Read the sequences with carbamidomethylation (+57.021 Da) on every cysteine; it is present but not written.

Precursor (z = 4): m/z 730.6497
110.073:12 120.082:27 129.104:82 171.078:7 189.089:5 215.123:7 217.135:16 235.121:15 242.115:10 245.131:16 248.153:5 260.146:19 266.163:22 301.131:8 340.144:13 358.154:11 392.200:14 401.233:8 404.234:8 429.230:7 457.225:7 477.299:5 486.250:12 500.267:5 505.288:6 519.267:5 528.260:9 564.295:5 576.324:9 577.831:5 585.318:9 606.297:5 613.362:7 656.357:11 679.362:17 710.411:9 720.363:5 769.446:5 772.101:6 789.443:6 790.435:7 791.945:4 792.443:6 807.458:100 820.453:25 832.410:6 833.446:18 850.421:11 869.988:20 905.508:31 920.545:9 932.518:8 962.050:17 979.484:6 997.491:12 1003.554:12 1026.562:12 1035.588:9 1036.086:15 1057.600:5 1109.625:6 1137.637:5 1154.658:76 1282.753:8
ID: MKTSASPFFLAVGYHKPHIPFRYPK
Reliability: near certain, 99%
Modified residues: none
Chemical formula: C141H207N35O31S
Theoretical neutral mass: 2918.5418 Da
Mass error: +9.5 ppm
Cleavages seen: 15 of 24
Source protein: Iduronate 2-sulfatase (IDS, P22304)
Protein positions: 212-236
Organism: Homo sapiens
Order taken from the database: M1-K2, T3-A5, P7-F8, Y14-H15, F21-K25
Explained peaks:
807.458	y6+
129.104	y1-H2O+
1154.658	y9+
905.508	y15++
120.082	imm(F)
820.453	y13++
266.163	HK internal
869.988	y14++
260.146	b2+
962.050	y16++
217.135	PF-CO internal
245.131	PF internal
1036.086	y17++ isotope
235.121	PH internal
392.200	PFF internal
997.491	b9+
110.073	imm(H)
486.250	GYHK internal
358.154	GYH internal
850.421	b8+
1035.588	y17++
920.545	y7+
710.411	y5+
576.324	PFFLA internal
404.234	y6++
301.131	YH internal
1282.753	y10+
401.233	PFR internal
171.078	TS-H2O internal
429.230	YHK internal
790.435	y6-NH3+
457.225	VGYH internal
505.288	PFFL internal
979.484	b9-H2O+
792.443	y12++ isotope
832.410	b8-H2O+
772.101	y19+++
189.089	TS internal
1057.600	y8+
606.297	b6+
577.831	y9++
1137.637	y9-NH3+
564.295	PFRY internal
519.267	b5+
791.945	y12++

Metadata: Biological source: Homo sapiens. Cleavage enzyme: trypsin. MS/MS fragmentation: HCD.